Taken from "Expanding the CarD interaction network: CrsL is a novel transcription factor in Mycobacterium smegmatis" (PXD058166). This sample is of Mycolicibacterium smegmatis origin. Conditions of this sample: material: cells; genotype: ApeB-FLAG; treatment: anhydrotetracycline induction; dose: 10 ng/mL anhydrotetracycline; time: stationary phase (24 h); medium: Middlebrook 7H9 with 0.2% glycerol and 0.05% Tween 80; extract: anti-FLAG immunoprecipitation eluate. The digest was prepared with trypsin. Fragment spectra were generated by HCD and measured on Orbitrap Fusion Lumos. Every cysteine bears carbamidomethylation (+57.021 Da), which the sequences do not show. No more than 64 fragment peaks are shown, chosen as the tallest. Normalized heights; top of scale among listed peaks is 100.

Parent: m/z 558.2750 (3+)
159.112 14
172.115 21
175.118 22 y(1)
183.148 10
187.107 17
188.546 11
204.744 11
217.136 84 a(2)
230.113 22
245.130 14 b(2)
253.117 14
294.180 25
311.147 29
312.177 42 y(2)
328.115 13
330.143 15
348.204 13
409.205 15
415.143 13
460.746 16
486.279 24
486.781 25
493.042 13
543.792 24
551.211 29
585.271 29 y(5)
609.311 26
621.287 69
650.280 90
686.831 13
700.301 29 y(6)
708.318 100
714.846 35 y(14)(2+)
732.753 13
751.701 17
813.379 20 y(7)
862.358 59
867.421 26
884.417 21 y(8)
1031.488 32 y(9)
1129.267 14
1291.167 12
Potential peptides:
* MLGPGSVFALDGTDHR (confident, 99%)
Mods: none; Formula: C72H113N21O23S; Neutral mass: 1671.803 Da